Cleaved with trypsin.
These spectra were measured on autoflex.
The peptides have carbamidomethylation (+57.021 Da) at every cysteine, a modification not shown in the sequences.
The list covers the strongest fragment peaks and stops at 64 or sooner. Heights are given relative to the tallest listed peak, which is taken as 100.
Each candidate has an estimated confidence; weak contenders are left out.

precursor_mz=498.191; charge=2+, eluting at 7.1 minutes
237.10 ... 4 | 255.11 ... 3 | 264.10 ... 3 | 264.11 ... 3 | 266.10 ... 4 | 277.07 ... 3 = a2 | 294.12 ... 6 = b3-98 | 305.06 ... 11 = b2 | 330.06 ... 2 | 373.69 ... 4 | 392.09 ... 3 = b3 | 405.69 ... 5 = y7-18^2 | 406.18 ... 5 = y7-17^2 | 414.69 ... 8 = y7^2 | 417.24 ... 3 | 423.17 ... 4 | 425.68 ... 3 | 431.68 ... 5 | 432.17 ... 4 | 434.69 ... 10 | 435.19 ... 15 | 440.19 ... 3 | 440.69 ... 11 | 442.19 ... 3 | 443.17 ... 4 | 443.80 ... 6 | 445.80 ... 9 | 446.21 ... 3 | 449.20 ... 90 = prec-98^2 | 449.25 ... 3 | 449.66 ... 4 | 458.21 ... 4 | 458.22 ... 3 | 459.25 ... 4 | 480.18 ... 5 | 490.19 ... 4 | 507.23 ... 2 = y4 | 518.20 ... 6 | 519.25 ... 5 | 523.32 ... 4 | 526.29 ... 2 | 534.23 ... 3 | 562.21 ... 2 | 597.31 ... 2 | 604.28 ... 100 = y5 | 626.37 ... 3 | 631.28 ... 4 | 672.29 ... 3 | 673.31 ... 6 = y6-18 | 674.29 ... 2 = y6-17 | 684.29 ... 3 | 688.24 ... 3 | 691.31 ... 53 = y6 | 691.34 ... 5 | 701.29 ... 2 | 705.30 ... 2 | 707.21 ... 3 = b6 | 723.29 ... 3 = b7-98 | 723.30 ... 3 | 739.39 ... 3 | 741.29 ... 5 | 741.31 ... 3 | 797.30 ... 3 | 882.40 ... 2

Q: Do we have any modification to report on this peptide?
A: Yes (phosphorylation on S1).

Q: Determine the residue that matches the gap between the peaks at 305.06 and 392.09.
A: A gap of 87.03 fits serine (S), residue mass 87.03.

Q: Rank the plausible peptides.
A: S(ph)HSPMSNR 0.99